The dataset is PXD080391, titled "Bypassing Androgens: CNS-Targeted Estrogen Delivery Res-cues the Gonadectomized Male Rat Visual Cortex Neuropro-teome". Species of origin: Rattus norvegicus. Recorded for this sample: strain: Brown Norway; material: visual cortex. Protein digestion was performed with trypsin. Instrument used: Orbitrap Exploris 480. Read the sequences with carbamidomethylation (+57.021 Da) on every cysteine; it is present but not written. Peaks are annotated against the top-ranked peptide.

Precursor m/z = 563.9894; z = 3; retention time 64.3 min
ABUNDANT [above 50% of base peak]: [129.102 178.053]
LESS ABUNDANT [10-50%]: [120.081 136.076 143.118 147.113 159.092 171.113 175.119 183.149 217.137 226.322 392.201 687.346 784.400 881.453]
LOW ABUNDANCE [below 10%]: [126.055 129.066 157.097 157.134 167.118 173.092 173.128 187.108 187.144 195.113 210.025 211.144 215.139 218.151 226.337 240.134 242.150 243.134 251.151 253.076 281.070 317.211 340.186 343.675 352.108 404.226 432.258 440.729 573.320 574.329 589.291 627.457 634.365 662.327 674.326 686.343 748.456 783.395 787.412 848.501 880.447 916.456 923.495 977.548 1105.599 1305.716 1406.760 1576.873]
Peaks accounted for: 147.113 y1 +K | 218.151 y2 +A | 848.501 y7 | 977.548 y8 +E | 1105.599 y9 +Q | 1305.716 y11 +SL | 1406.760 y12 +T | 1576.873 y14 +GI | 171.113 b2 +LG | 129.102 y1-H2O | 143.118 a2 | 120.081 F immonium
Proposed peptide: LGITSLQEFKQNIAK (0.99)
Mods: none
Chemical formula: C76H128N20O23
Bonds covered: 9 of 14
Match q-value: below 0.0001
Protein match: Tumor protein D52 (Tpd52, A0ABK0LBP7)
Position in protein: 209-223
Observed mass: 1688.946 Da